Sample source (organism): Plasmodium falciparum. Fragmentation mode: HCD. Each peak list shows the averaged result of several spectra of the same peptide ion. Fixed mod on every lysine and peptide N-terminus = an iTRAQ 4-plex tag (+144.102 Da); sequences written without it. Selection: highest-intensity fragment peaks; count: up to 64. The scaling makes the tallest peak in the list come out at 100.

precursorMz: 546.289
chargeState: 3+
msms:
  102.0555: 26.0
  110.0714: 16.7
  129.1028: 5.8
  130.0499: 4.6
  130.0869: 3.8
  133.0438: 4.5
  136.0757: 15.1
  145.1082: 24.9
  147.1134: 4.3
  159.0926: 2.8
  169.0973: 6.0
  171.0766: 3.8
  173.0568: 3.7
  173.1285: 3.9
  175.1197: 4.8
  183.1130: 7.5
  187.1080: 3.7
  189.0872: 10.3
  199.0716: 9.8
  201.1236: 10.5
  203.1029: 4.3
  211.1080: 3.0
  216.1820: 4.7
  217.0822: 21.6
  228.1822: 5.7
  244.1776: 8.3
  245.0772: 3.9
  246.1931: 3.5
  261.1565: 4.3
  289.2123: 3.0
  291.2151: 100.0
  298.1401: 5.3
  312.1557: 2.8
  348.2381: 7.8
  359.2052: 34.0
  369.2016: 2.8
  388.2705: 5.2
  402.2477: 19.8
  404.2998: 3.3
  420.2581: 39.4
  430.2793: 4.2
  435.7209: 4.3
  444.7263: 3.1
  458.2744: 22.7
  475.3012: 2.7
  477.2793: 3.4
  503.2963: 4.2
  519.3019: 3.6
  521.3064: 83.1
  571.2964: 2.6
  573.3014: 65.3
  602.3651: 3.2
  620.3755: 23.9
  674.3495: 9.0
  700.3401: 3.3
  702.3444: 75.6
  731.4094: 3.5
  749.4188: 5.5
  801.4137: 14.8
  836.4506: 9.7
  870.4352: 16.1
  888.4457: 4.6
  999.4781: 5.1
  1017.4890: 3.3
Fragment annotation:
- immonium E, 102.0555
- tag ion, 145.1082
- internal VS-H2O, 169.0973
- internal VT-CO, 173.1285
- internal VT-H2O, 183.1130
- internal VS, 187.1080
- internal SE-CO, 189.0872
- internal SE-H2O, 199.0716
- internal VT, 201.1236
- a1, 216.1820
- internal SE, 217.0822
- b1, 244.1776
- internal DE, 245.0772
- y3 2+, 261.1565
- y1, 291.2151
- b2, 359.2052
- y2-H2O, 402.2477
- y2, 420.2581
- a3, 430.2793
- b3, 458.2744
- y3-H2O, 503.2963
- y3, 521.3064
- b4, 573.3014
- y4-H2O, 602.3651
- y4, 620.3755
- a5, 674.3495
- b5, 702.3444
- y5-H2O, 731.4094
- y5, 749.4188
- b6, 801.4137
- y6, 836.4506
- b7-H2O, 870.4352
- b7, 888.4457
- b8-H2O, 999.4781
- b8, 1017.4890
Proposed sequence: VDVDEVSEVTEK
Probability: 99%
Chemical formula: C64[13C]6H117N15[15N]2O27; Monoisotopic mass: 1635.8447 Da; Matched intensity: 83%; Backbone bonds with an ion: 11 of 11; Protein's organism: Plasmodium falciparum; Order not fixed by the main ion series: none